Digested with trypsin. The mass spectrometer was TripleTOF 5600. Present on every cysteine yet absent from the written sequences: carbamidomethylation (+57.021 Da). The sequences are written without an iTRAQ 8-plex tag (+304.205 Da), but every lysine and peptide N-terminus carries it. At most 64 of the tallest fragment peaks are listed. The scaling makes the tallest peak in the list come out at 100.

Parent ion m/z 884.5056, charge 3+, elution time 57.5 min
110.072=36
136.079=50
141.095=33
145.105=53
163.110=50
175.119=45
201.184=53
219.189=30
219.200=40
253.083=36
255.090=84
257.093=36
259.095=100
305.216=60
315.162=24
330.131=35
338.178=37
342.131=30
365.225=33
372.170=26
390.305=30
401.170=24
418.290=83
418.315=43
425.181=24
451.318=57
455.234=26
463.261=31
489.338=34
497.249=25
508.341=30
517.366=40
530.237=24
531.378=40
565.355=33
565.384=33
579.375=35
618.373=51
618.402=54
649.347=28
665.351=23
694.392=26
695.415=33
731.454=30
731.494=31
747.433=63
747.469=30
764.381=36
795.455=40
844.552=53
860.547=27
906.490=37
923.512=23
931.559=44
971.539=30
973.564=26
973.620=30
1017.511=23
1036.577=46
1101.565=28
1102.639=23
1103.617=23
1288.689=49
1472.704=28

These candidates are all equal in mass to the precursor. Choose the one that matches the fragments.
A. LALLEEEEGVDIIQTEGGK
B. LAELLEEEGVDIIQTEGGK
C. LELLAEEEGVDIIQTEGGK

Pick B, LAELLEEEGVDIIQTEGGK.

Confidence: 0.99
Marked peaks: {"390.31": "a1", "418.29": "b1", "451.32": "y1", "489.34": "b2", "508.34": "y2", "565.36": "y3", "618.37": "b3", "694.39": "y4", "731.45": "b4", "795.46": "y5", "844.55": "b5", "906.49": "y6-NH3", "923.51": "y6", "1036.58": "y7", "1102.64": "b7", "1288.69": "b9"}